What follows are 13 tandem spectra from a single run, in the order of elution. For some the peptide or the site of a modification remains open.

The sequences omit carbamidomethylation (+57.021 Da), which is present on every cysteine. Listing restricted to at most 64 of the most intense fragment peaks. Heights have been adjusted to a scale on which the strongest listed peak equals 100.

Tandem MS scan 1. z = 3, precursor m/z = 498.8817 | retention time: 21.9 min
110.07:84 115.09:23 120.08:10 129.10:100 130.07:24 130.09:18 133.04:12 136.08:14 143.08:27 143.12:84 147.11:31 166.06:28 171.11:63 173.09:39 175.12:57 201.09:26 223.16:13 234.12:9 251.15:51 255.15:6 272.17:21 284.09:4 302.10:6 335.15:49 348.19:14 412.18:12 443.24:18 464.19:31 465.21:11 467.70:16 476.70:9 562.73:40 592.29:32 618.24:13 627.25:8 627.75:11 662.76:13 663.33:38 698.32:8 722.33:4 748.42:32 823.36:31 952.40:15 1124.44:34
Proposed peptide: VAAEGDECAKECR [0.99]
Fragment assignments: [(143.12, "a2"), (171.11, "b2"), (175.12, "y1"), (335.15, "y2"), (562.73, "y9^2"), (173.09, "internal-AE-CO"), (663.33, "y5"), (1124.44, "y9"), (592.29, "y4"), (464.19, "y3"), (823.36, "y6"), (143.08, "internal-AA"), (201.09, "internal-AE"), (115.09, "internal-AA-CO"), (467.70, "y7-H2O^2"), (952.40, "y7"), (618.24, "y10-H2O^2"), (662.76, "y11^2"), (133.04, "imm. C(cam)"), (412.18, "y6^2"), (627.75, "y10^2 M+1"), (476.70, "y7^2"), (627.25, "y10^2"), (302.10, "internal-EGD"), (284.09, "internal-EGD-H2O")]

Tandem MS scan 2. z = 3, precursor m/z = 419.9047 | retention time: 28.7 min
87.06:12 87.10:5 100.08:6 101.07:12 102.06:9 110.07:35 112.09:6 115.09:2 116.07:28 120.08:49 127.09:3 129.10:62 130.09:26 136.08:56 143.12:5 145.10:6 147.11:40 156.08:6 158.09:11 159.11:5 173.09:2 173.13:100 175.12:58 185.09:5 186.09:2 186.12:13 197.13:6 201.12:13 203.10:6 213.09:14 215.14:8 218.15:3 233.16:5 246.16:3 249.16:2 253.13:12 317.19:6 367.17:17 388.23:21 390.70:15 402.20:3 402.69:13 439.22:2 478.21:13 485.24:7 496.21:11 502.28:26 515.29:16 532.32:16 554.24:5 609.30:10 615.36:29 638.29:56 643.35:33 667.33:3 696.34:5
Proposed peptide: RITSGQLNAAAR [0.99]
Fragment assignments: [(175.12, "y1"), (643.35, "b6"), (615.36, "y6"), (502.28, "y5"), (388.23, "y4"), (515.29, "b5"), (186.12, "b3^2"), (101.07, "imm. Q"), (87.06, "imm. N"), (158.09, "y1-NH3"), (485.24, "y5-NH3"), (317.19, "y3"), (112.09, "imm. R-NH3"), (127.09, "b2-NH3^2"), (246.16, "y2")]

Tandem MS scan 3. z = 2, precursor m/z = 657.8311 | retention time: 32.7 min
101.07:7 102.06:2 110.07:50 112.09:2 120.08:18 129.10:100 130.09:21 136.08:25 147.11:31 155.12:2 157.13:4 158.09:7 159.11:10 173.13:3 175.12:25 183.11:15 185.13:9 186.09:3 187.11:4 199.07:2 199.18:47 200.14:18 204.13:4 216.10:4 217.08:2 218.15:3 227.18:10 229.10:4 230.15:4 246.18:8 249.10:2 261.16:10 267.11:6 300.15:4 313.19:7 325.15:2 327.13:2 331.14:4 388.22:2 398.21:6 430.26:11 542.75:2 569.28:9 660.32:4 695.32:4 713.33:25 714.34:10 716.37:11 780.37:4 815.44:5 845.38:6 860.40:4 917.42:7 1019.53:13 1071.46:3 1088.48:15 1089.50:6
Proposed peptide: LLGNGFGSGGGHGGK [0.99]
Fragment assignments: [(129.10, "y1-H2O"), (110.07, "imm. H"), (199.18, "a2"), (147.11, "y1"), (713.33, "y9"), (130.09, "y1-NH3"), (120.08, "imm. F"), (1088.48, "y13"), (261.16, "y3"), (227.18, "b2"), (569.28, "y7"), (917.42, "y11"), (398.21, "y4"), (695.32, "y9-H2O"), (860.40, "y10"), (187.11, "y2-NH3"), (204.13, "y2"), (1071.46, "y13-NH3")]

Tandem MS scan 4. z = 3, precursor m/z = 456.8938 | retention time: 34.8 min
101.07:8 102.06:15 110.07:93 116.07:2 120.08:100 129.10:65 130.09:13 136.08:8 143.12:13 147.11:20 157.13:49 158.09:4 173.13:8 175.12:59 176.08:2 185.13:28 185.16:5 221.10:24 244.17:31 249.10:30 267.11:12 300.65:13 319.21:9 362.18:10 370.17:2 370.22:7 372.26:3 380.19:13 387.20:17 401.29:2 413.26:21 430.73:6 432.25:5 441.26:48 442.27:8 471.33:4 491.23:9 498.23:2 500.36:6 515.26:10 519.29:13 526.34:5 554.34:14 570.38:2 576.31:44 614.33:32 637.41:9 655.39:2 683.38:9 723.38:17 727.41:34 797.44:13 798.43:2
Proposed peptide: EHLEHFGSSGLR [0.99]
Fragment assignments: [(120.08, "imm. F"), (110.07, "imm. H"), (175.12, "y1"), (576.31, "y6"), (249.10, "b2-H2O"), (723.38, "y7"), (102.06, "a1"), (380.19, "b3"), (519.29, "y5"), (267.11, "b2"), (362.18, "b3-H2O"), (491.23, "b4-H2O"), (430.73, "y8^2"), (432.25, "y4"), (158.09, "y1-NH3")]
Likely also present: RVNALENVVKPK, charge 3, m/z 456.28; its peaks: y1 147.11, y2 244.17, b3 370.22, y3 372.26, b4 441.26, y4 471.33, b5 554.34, b6 683.38

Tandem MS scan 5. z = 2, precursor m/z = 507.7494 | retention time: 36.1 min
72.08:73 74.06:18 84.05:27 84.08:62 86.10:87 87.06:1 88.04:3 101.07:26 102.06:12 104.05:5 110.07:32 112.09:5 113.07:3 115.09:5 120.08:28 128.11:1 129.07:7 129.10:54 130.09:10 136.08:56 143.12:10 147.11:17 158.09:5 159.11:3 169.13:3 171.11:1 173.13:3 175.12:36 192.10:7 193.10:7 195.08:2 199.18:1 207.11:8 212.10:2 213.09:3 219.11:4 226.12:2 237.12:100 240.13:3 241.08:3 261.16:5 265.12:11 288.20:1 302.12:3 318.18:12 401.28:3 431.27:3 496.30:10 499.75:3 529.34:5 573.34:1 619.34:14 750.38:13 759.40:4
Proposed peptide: TYMSTLGNK [0.99]
Fragment assignments: [(237.12, "a2"), (86.10, "imm. L/I"), (84.08, "imm. K-NH3"), (136.08, "imm. Y"), (129.10, "y1-H2O"), (74.06, "a1"), (147.11, "y1"), (619.34, "y6"), (750.38, "y7"), (318.18, "y3"), (265.12, "b2"), (130.09, "y1-NH3"), (143.12, "internal-LG-CO"), (104.05, "imm. M"), (261.16, "y2"), (431.27, "y4"), (87.06, "imm. N"), (171.11, "internal-LG")]

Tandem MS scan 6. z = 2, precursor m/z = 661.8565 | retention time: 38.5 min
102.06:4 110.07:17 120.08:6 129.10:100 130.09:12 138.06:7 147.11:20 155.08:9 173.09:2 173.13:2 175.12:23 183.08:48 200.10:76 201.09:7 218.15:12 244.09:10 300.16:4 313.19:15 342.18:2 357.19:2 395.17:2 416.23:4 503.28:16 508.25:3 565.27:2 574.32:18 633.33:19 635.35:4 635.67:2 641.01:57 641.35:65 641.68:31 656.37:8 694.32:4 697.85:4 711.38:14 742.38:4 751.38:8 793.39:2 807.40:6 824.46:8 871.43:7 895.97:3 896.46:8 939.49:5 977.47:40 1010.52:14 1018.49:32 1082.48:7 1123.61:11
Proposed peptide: AQLADLHAGEVAK [0.99]
Fragment assignments: [(129.10, "y1-H2O"), (200.10, "b2"), (183.08, "b2-NH3"), (147.11, "y1"), (574.32, "y6"), (110.07, "imm. H"), (503.28, "y5"), (313.19, "b3"), (711.38, "y7"), (1010.52, "y10"), (130.09, "y1-NH3"), (218.15, "y2"), (1123.61, "y11"), (824.46, "y8"), (939.49, "y9"), (102.06, "imm. E"), (300.16, "internal-LAD"), (395.17, "internal-HAGE")]

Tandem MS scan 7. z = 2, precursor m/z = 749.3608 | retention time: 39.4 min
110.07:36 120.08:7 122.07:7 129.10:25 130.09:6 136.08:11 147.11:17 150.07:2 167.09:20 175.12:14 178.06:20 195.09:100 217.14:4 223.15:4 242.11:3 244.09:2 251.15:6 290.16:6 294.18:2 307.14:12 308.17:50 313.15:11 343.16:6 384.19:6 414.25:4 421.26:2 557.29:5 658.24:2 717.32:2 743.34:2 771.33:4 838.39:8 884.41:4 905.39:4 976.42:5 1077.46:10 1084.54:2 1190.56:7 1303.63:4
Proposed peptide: GHLLTAGMCHLCK [0.99]
Fragment assignments: [(195.09, "b2"), (308.17, "b3"), (110.07, "imm. H"), (129.10, "y1-H2O"), (167.09, "a2"), (147.11, "y1"), (307.14, "y2"), (1077.46, "y9"), (1190.56, "y10"), (130.09, "y1-NH3"), (251.15, "internal-HL"), (290.16, "b3-H2O"), (976.42, "y8"), (557.29, "y4"), (1303.63, "y11"), (905.39, "y7"), (223.15, "internal-HL-CO"), (717.32, "y5"), (421.26, "b4")]

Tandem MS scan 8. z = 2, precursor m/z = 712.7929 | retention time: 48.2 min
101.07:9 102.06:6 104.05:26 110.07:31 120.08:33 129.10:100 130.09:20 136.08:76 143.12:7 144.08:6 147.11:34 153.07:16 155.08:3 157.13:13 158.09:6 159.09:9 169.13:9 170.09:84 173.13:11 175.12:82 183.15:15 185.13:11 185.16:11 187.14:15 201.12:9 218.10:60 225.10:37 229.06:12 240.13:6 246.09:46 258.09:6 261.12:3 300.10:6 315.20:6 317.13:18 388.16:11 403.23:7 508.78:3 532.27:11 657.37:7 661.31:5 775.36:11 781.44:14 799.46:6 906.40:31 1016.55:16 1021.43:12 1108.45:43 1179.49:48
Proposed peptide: NMASDMNEELDR [0.99]
Fragment assignments: [(175.12, "y1"), (218.10, "a2"), (1179.49, "y10"), (246.09, "b2"), (1108.45, "y9"), (906.40, "y7"), (104.05, "imm. M"), (317.13, "b3"), (229.06, "b2-NH3"), (1021.43, "y8"), (775.36, "y6"), (532.27, "y4"), (403.23, "y3"), (102.06, "imm. E"), (158.09, "y1-NH3"), (300.10, "b3-NH3"), (661.31, "y5")]

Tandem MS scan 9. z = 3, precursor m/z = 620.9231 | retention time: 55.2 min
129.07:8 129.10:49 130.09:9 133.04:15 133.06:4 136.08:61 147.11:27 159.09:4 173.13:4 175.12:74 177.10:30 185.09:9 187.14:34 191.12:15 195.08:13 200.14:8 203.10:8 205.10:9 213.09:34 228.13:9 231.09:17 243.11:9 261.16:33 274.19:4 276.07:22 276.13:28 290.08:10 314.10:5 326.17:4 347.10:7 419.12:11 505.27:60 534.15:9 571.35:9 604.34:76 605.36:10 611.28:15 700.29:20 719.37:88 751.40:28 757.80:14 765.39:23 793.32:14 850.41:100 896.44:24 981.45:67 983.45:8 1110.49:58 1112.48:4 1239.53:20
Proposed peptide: AGFADCEEMMDVSKDR [0.99]
Fragment assignments: [(850.41, "y7"), (719.37, "y6"), (604.34, "y5"), (175.12, "y1"), (981.45, "y8"), (505.27, "y4"), (1110.49, "y9"), (177.10, "internal-GF-CO"), (276.13, "b3"), (276.07, "internal-DC"), (1239.53, "y10"), (700.29, "y11^2"), (611.28, "y10-H2O^2"), (133.04, "imm. C(cam)"), (757.80, "y12^2"), (793.32, "y13^2"), (419.12, "internal-CEE"), (290.08, "internal-CE"), (205.10, "internal-GF"), (129.07, "b2"), (347.10, "internal-ADC")]

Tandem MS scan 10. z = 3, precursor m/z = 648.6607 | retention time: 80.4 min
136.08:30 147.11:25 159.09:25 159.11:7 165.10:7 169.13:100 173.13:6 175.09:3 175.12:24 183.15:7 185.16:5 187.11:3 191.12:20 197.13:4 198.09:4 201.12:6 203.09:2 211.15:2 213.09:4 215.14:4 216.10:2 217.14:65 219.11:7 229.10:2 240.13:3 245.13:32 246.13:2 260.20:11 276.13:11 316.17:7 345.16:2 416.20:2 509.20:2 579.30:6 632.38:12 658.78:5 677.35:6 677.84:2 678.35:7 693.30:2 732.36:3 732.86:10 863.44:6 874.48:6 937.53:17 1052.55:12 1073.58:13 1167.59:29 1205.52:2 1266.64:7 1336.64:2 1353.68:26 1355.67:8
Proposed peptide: LMAFQSVDDSTRFWIK [0.99]
Fragment assignments: [(217.14, "a2"), (245.13, "b2"), (1167.59, "y9"), (1353.68, "y11"), (159.09, "imm. W"), (147.11, "y1"), (191.12, "internal-AF-CO"), (937.53, "y7"), (1052.55, "y8"), (276.13, "internal-FQ"), (260.20, "y2"), (732.86, "y12-NH3^2"), (219.11, "internal-AF"), (316.17, "b3"), (1266.64, "y10"), (159.11, "internal-SV-CO"), (677.35, "y11^2"), (198.09, "internal-QS-H2O"), (732.36, "y12-H2O^2"), (187.11, "internal-SV"), (175.09, "internal-MA-CO"), (203.09, "internal-MA"), (216.10, "internal-QS"), (1336.64, "y11-NH3")]

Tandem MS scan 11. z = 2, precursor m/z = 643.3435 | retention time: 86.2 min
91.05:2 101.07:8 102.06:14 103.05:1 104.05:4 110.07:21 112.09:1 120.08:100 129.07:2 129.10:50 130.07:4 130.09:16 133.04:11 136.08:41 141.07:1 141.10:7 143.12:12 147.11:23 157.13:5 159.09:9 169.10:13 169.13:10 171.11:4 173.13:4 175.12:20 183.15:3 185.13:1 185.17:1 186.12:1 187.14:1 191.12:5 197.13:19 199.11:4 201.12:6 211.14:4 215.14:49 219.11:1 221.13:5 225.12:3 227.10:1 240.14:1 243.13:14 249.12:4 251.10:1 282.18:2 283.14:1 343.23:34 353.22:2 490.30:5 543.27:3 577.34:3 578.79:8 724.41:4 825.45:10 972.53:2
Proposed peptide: ELAFTFSFPVK [0.99]
Fragment assignments: [(120.08, "imm. F"), (129.10, "y1-H2O"), (215.14, "a2"), (343.23, "y3"), (147.11, "y1"), (197.13, "internal-PV"), (130.09, "y1-NH3"), (102.06, "a1"), (243.13, "b2"), (169.13, "internal-PV-CO"), (825.45, "y7"), (191.12, "internal-AF-CO"), (157.13, "internal-LA-CO"), (221.13, "internal-FT-CO"), (490.30, "y4"), (249.12, "internal-FT"), (724.41, "y6"), (225.12, "b2-H2O"), (577.34, "y5"), (972.53, "y8"), (219.11, "internal-AF"), (185.13, "internal-LA")]

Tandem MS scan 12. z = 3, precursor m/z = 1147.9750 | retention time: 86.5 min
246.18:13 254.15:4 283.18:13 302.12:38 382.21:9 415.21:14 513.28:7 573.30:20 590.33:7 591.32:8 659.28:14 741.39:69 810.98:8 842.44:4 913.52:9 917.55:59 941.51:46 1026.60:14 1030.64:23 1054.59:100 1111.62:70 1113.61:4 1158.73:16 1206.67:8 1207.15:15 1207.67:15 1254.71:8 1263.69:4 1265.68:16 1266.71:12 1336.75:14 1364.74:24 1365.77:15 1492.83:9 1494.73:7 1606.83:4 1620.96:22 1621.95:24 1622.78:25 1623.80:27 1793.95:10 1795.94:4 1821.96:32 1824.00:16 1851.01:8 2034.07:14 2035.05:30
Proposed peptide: LRNELDTVLGPGVQVTEPDLHKLPYLQAVVK [0.50]; or LRNEIDTVLGPGVQVTEPDLHKLPYLQAVVK [0.50]
Fragment assignments for the leading candidate: [(1054.59, "b9"), (1111.62, "b10"), (741.39, "b6"), (917.55, "y8"), (941.51, "b8"), (1821.96, "b17"), (1364.74, "b13"), (1621.95, "y14 M+1"), (1030.64, "y9"), (1620.96, "y14"), (573.30, "internal-PYLQA"), (1265.68, "b12"), (1158.73, "y10"), (2034.07, "b19"), (1026.60, "a9"), (246.18, "y2"), (1492.83, "b14"), (382.21, "internal-PGVQ"), (1851.01, "y16"), (810.98, "y14^2"), (591.32, "internal-PDLHK"), (513.28, "b4"), (842.44, "b7"), (254.15, "internal-PGV")]

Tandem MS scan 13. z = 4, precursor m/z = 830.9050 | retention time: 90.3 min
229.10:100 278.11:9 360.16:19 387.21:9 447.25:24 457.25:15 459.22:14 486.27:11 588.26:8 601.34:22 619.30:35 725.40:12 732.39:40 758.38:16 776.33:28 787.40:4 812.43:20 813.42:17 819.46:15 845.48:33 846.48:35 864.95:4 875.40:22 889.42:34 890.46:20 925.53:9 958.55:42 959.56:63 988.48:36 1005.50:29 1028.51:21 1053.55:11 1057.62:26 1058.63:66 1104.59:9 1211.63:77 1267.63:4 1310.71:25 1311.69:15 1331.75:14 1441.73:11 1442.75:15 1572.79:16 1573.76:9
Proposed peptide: IPDFVEGMVYNPTEGVMMVGTYASKEEAKK [0.90]
Fragment assignments: [(1211.63, "y11"), (988.48, "b9"), (889.42, "b8"), (1310.71, "y12"), (1028.51, "y19^2"), (360.16, "internal-PDF"), (1572.79, "y14"), (758.38, "b7"), (819.46, "y7"), (459.22, "internal-PDFV"), (1053.55, "y9"), (1441.73, "y13"), (864.95, "y16^2")]

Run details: The sample under study is from Arabidopsis thaliana. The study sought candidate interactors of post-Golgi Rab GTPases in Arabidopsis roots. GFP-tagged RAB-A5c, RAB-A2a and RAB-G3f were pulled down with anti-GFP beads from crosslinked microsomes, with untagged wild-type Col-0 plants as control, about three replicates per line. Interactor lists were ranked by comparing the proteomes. Conditions of this sample: strain: Col-0; material: roots; treatment: naphthyl acetic acid; dose: 5 µM; time: 3 days after treatment (17 days growth); medium: 0.3x Murashige and Skoog, 1% sucrose, liquid; extract: anti-GFP co-immunoprecipitation of crosslinked microsomes. Digestion protease: trypsin. Spectra from Q Exactive.